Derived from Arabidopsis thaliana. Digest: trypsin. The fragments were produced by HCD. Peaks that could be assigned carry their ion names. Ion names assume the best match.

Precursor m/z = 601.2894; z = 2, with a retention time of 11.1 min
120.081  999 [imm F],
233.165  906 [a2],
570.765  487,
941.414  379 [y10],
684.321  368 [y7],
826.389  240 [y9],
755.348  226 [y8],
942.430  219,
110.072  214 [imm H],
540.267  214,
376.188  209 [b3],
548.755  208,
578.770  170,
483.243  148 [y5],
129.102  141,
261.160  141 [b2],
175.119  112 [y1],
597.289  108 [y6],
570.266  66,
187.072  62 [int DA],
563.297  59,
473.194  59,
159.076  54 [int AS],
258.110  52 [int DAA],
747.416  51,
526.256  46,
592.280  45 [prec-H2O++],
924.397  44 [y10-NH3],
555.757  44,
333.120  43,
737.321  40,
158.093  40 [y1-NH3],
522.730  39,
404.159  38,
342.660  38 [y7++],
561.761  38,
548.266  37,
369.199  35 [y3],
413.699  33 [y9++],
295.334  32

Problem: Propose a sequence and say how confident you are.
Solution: FIDAASNGGHGR
Certainty: 99%
Not ruled out: n/a